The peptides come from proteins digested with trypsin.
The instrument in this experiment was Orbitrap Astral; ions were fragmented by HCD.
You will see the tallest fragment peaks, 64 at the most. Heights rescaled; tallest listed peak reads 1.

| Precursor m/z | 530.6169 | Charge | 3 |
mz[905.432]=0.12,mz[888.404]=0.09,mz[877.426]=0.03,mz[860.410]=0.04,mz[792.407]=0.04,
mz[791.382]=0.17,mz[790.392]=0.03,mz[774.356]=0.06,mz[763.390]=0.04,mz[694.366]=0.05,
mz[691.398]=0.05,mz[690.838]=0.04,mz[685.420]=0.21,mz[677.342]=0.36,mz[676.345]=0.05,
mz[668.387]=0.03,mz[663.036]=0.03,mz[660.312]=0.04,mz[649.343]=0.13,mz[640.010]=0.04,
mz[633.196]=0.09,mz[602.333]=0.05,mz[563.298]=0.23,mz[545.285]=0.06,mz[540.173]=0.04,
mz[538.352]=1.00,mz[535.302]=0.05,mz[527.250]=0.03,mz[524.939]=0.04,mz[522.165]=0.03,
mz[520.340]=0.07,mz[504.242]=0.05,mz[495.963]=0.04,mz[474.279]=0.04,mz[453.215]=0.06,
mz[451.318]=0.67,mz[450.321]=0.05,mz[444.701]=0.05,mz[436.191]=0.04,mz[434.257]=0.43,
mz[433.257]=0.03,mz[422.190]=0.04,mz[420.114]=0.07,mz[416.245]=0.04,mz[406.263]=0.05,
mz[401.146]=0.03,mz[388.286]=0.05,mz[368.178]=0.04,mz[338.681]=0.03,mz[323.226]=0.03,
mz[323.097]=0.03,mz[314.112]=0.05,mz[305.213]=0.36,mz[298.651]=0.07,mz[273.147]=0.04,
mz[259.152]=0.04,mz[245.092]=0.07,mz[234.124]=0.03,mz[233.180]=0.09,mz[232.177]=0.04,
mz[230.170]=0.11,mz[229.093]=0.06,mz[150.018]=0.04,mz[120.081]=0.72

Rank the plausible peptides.
[TMTpro]-EENNNFSK[TMTpro] - 99%

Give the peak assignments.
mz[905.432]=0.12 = b5,mz[888.404]=0.09 = b5-NH3,mz[877.426]=0.03 = n/a,mz[860.410]=0.04 = n/a,mz[792.407]=0.04 = n/a,
mz[791.382]=0.17 = b4,mz[790.392]=0.03 = n/a,mz[774.356]=0.06 = b4-NH3,mz[763.390]=0.04 = a4,mz[694.366]=0.05 = n/a,
mz[691.398]=0.05 = n/a,mz[690.838]=0.04 = n/a,mz[685.420]=0.21 = y3,mz[677.342]=0.36 = b3,mz[676.345]=0.05 = n/a,
mz[668.387]=0.03 = y3-NH3,mz[663.036]=0.03 = n/a,mz[660.312]=0.04 = b3-NH3,mz[649.343]=0.13 = a3,mz[640.010]=0.04 = n/a,
mz[633.196]=0.09 = n/a,mz[602.333]=0.05 = n/a,mz[563.298]=0.23 = b2,mz[545.285]=0.06 = b2-H2O,mz[540.173]=0.04 = n/a,
mz[538.352]=1.00 = y2,mz[535.302]=0.05 = a2,mz[527.250]=0.03 = n/a,mz[524.939]=0.04 = prec-NH3+++,mz[522.165]=0.03 = n/a,
mz[520.340]=0.07 = y2-H2O,mz[504.242]=0.05 = n/a,mz[495.963]=0.04 = n/a,mz[474.279]=0.04 = n/a,mz[453.215]=0.06 = n/a,
mz[451.318]=0.67 = y1,mz[450.321]=0.05 = n/a,mz[444.701]=0.05 = n/a,mz[436.191]=0.04 = n/a,mz[434.257]=0.43 = b1,
mz[433.257]=0.03 = n/a,mz[422.190]=0.04 = n/a,mz[420.114]=0.07 = n/a,mz[416.245]=0.04 = n/a,mz[406.263]=0.05 = a1,
mz[401.146]=0.03 = n/a,mz[388.286]=0.05 = n/a,mz[368.178]=0.04 = n/a,mz[338.681]=0.03 = n/a,mz[323.226]=0.03 = n/a,
mz[323.097]=0.03 = n/a,mz[314.112]=0.05 = n/a,mz[305.213]=0.36 = whole tag,mz[298.651]=0.07 = n/a,mz[273.147]=0.04 = n/a,
mz[259.152]=0.04 = n/a,mz[245.092]=0.07 = n/a,mz[234.124]=0.03 = n/a,mz[233.180]=0.09 = n/a,mz[232.177]=0.04 = n/a,
mz[230.170]=0.11 = n/a,mz[229.093]=0.06 = int. NN,mz[150.018]=0.04 = n/a,mz[120.081]=0.72 = imm F

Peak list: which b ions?
b1, b2, b3, b4 and b5.

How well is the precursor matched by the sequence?
The error is -3.4 ppm relative to the theoretical m/z of 530.6187.

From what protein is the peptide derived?
Stathmin (STMN1, P16949), residues 88 to 95 (other genes whose proteins hold it: 1).